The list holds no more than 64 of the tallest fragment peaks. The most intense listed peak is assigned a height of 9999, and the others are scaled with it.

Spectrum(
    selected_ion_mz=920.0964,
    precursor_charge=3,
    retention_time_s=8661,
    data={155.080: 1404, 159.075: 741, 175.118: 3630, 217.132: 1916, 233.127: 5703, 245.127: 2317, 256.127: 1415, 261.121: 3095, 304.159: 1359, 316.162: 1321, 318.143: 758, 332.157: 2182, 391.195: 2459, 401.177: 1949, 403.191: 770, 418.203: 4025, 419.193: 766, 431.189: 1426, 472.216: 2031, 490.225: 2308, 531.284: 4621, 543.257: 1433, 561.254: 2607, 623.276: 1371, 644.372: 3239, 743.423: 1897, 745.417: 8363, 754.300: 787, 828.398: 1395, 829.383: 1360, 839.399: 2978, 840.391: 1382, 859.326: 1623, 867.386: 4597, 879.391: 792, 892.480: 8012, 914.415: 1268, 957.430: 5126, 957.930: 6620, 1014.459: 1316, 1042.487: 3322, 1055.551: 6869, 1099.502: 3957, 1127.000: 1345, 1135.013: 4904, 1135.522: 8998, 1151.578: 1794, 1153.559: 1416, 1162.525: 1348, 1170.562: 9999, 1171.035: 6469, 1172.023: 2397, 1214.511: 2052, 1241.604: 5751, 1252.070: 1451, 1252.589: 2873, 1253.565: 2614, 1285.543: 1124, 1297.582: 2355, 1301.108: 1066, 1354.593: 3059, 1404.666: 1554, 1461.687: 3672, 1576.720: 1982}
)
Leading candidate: no confident match
Measured neutral mass: 2757.267 Da

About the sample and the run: The digestion used trypsin. Note that the instrument was Q Exactive.